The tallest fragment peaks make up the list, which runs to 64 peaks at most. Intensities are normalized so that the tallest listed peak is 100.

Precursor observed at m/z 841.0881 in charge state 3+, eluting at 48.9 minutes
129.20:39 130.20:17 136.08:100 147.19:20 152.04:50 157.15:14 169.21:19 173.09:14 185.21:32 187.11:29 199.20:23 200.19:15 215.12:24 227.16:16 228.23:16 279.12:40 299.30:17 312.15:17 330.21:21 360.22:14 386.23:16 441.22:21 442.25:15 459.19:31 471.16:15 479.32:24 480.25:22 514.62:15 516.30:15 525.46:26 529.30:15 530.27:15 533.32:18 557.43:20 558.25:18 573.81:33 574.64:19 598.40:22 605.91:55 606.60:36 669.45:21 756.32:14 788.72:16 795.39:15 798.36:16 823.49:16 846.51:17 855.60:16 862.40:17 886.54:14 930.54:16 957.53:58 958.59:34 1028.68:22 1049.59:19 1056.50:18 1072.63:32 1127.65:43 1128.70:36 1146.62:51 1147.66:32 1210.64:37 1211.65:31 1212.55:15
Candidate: KELAGVAGC[+57.0215]AVAIAPPEMYIDM[+15.9949]AK [probable]
Mods: carbamidomethylation on C9 and oxidation on M22
Chemical formula: C110H181N27O34S3
Share of listed intensity explained: 38%
Bond coverage: 11 of 23
Measured neutral mass: 2520.242 Da
Assignments: 147.19: y1, 480.25: y4, 756.32: y6, 557.43: y9^2, 1210.64: y10, 605.91: y10^2, 598.40: b6, 669.45: b7, 886.54: b9, 957.53: b10, 479.32: b10^2, 1056.50: b11, 1127.65: b12, 129.20: y1-H2O, 136.08: Y immonium, 958.59: b10 13C, 1128.70: b12 13C, 1211.65: y10 13C

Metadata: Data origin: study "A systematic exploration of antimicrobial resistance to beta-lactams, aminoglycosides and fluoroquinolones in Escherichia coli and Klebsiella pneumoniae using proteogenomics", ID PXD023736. In terms of species, the sample is from Escherichia coli. Overnight Mueller-Hinton II broth cultures pelleted; lysis in deoxycholate buffer with heat and sonication, reduction, alkylation, acetone precipitation, trypsin digestion; nano-LC C18 90-min gradient, Orbitrap Fusion Lumos DDA, HCD with ion trap MS/MS. Sample details: material: cell pellet; medium: Mueller-Hinton II broth; time: overnight culture. The protease here was trypsin. For these measurements the instrument was Orbitrap Fusion Lumos and fragmentation was done by HCD. Fragment tolerance: 0.5 m/z.